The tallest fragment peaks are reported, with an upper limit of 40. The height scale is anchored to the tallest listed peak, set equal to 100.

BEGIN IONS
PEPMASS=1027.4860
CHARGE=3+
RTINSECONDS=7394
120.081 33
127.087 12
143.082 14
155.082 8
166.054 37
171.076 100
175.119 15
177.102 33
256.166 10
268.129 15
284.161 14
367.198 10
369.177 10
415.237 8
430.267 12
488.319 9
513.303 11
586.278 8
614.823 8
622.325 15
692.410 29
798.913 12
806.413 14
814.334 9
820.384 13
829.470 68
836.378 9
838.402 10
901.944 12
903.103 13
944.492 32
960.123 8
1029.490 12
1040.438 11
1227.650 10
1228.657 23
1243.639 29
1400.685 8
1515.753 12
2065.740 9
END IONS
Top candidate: GFP(ox)GP(ox)PGPDGLPGSM(ox)GPP(ox)GTP(ox)SVDHGFLVTR (speculative); GFP(ox)GPP(ox)GPDGLPGSM(ox)GP(ox)PGTP(ox)SVDHGFLVTR (speculative); GFP(ox)GPPGPDGLP(ox)GSM(ox)GP(ox)PGTP(ox)SVDHGFLVTR (speculative); GFP(ox)GP(ox)P(ox)GPDGLPGSMGP(ox)PGTP(ox)SVDHGFLVTR (speculative)
Labelled peaks for the first candidate:
120.081: imm. F
175.119: y1
177.102: a2
268.129: internal-GP(ox)P
369.177: internal-PP(ox)GT
415.237: y7 2+
488.319: y4
622.325: y11 2+
692.410: y6
806.413: y15 2+
829.470: y7
944.492: y8
1243.639: y11

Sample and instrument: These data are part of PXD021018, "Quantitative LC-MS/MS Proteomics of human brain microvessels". Taxonomy: Homo sapiens. Experimental condition: material: brain microvessels; extract: tryptic peptides (FASP). Digestion was done with trypsin. Setup: Q Exactive HF, HCD.